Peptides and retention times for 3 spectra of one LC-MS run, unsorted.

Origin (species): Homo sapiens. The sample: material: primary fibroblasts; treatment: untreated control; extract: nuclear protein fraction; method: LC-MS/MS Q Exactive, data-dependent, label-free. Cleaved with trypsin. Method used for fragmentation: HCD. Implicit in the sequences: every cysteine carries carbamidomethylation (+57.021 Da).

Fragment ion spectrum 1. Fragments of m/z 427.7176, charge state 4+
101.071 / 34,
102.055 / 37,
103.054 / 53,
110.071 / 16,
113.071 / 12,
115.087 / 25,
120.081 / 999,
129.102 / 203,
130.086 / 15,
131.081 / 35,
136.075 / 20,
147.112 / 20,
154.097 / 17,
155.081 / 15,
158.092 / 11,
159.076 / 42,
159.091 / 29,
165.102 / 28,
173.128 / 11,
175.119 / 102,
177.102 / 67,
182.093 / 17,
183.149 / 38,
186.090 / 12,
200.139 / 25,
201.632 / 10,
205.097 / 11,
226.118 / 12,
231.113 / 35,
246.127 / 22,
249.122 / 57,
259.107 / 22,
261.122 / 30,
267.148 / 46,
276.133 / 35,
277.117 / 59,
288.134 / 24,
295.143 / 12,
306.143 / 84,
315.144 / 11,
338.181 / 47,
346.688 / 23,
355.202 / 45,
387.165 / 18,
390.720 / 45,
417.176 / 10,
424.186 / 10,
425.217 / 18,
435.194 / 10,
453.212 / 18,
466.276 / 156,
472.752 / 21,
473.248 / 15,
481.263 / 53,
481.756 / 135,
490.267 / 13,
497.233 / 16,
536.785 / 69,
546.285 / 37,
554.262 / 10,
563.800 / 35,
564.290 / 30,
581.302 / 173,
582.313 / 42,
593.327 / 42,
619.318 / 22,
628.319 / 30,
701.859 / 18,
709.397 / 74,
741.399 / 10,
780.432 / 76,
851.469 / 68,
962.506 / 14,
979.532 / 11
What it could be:
1. TGFFEFQAAKDKYR, almost certain
Ion assignments: y1 175.119; y2 338.181; y3 466.276; y4 581.302; y5 709.397; y5++ 355.202; y6 780.432; y6++ 390.720; y7 851.469; y8 979.532; y8++ 490.267; y9++ 563.800; y10++ 628.319; y11++ 701.859; b2 159.076; b3 306.143; b4 453.212; y1-NH3 158.092; y5-NH3++ 346.688; y8-NH3 962.506; y8-H2O++ 481.263; y8-NH3++ 481.756; y10-H2O++ 619.318; b3-H2O 288.134; a2 131.081; a4 425.217; internal GF-CO 177.102; internal AK 200.139; internal GF 205.097; internal FE-CO 249.122; internal FE-H2O 259.107; internal FF-CO 267.148; internal FQ 276.133; internal FE 277.117; internal FF 295.143; internal FFE 424.186; imm(Q) 101.071; imm(E) 102.055; imm(F) 120.081; imm(Y) 136.075
Recorded at 69.2 min

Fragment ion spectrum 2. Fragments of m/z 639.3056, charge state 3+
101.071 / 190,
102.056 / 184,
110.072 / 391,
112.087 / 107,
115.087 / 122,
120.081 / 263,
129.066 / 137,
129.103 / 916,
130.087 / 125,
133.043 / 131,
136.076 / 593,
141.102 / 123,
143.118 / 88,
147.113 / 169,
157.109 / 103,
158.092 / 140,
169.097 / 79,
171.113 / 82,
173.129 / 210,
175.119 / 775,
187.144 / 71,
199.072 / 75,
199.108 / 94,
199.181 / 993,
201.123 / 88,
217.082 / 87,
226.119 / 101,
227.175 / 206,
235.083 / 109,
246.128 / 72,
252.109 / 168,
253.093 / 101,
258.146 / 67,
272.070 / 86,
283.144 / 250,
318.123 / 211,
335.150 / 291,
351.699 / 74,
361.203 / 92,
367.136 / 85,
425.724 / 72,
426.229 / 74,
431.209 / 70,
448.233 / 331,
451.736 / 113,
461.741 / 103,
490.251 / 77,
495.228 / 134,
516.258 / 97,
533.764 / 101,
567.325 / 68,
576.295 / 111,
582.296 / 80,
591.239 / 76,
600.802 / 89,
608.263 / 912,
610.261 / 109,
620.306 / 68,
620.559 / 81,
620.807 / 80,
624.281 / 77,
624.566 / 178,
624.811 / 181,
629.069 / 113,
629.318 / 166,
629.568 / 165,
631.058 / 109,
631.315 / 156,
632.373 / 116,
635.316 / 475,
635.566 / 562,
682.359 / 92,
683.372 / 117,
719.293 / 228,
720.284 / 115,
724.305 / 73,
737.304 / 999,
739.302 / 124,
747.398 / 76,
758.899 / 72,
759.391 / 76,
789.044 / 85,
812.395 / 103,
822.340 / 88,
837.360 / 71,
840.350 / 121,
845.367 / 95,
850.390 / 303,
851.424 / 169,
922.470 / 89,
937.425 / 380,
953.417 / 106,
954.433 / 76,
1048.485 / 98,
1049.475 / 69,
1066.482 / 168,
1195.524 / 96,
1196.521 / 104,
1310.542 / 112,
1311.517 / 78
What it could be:
1. LLKNHDEESLECLCR, almost certain
Ion assignments: y1 175.119; y2 335.150; y3 448.233; y4 608.263; y5 737.304; y6 850.390; y7 937.425; y8 1066.482; y9 1195.524; y10 1310.542; y11++ 724.305; y13++ 845.367; b2 227.175; b6++ 361.203; b7++ 425.724; b8++ 490.251; b9++ 533.764; y1-H2O 157.109; y1-NH3 158.092; y2-NH3 318.123; y3-NH3 431.209; y4-NH3 591.239; y5-H2O 719.293; y5-NH3 720.284; b9-NH3 1049.475; a2 199.181; internal SL-CO 173.129; internal ES-H2O 199.072; internal SL 201.123; internal ES 217.082; internal NH 252.109; internal HD 253.093; internal NHD 367.136; internal KNHD 495.228; imm(E) 102.056; imm(H) 110.072; imm(R-NH3) 112.087; imm(C(cam)) 133.043; b7++ isotope 426.229; y9 isotope 1196.521
Recorded at 35.6 min

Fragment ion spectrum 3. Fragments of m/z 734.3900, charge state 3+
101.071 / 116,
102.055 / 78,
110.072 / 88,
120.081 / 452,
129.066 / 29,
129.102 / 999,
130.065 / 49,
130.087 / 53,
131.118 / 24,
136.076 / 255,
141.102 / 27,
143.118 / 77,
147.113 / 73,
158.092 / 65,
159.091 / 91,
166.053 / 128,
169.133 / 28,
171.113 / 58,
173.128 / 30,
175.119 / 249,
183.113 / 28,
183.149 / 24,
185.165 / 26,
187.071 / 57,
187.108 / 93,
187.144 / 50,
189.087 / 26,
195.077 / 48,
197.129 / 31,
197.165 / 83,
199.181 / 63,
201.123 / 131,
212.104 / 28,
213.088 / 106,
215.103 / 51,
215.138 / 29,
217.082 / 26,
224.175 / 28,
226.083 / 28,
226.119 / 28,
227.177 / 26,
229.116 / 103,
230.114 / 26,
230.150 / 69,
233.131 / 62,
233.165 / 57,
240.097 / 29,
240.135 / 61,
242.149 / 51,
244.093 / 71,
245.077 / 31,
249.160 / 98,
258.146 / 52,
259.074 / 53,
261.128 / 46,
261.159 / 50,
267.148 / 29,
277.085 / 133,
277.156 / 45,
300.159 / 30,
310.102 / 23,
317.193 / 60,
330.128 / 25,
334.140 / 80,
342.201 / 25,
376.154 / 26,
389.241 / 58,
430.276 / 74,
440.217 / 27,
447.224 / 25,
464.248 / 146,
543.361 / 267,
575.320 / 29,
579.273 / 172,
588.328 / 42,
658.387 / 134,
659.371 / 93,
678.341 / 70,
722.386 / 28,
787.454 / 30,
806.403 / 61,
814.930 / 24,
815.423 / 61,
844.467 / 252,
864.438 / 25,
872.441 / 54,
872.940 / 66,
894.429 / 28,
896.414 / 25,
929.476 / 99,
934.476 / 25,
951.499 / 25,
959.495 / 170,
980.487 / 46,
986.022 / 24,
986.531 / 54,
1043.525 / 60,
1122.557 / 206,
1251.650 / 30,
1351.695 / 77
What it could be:
1. KLGEFFQTKYDWDLLAAR, highly likely
Ion assignments: y1 175.119; y3 317.193; y4 430.276; y5 543.361; y6 658.387; y7 844.467; y8 959.495; y9 1122.557; y11 1351.695; y16++ 980.487; b5 575.320; b6 722.386; b8 951.499; y1-NH3 158.092; b2-H2O 224.175; b3-H2O++ 141.102; internal GEF 334.140; internal DLL 342.201; internal LGEF 447.224; imm(Q) 101.071; imm(E) 102.055; imm(F) 120.081; imm(Y) 136.076; imm(W) 159.091
Recorded at 174.9 min